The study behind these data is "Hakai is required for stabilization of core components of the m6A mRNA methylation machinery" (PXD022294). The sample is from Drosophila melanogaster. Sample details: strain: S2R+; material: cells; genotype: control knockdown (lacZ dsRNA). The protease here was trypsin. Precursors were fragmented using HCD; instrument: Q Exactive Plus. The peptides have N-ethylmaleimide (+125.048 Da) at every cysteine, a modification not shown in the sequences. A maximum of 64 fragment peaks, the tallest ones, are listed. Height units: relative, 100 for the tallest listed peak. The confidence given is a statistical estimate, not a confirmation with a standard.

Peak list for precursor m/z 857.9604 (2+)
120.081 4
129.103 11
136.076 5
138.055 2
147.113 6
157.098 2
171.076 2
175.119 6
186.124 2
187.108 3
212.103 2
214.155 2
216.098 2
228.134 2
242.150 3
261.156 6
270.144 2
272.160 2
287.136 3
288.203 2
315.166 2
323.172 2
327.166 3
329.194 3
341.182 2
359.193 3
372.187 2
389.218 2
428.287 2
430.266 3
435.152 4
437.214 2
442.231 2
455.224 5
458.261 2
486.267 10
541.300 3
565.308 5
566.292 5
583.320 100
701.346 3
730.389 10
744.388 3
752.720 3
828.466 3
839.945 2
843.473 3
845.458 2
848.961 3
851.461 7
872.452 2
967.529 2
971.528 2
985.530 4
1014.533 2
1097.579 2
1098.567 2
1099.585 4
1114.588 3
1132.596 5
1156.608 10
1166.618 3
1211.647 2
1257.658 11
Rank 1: VSTGLTGQQLFPPQNK
ID confidence: almost certain, 99%
Matched intensity: 75% | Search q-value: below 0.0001 | Source protein: Protein argonaute-1 (AGO1, Q32KD4) | Protein positions: 533-548 | Neutral mass: 1713.906 Da | Order not fixed by the main ion series: V1-S2, T3-L5
Fragment assignments: 120.081: imm(F), 129.103: y1-H2O, 147.113: y1, 187.108: b2, 214.155: internal QL-CO, 242.150: internal QL, 261.156: y2, 270.144: b3-H2O, 272.160: internal TGL, 287.136: internal TGQ, 323.172: internal PPQ, 327.166: b4-H2O, 359.193: internal STGL, 372.187: y3-NH3, 389.218: y3, 430.266: a5, 437.214: internal PPQN, 458.261: b5, 486.267: y4, 541.300: b6-H2O, 566.292: y5-NH3, 583.320: y5, 730.389: y6, 744.388: b8, 843.473: y7, 848.961: prec-H2O 2+, 872.452: b9, 967.529: b10-H2O, 971.528: y8, 985.530: b10, 1099.585: y9, 1114.588: b11-H2O, 1132.596: b11, 1156.608: y10, 1211.647: b12-H2O, 1257.658: y11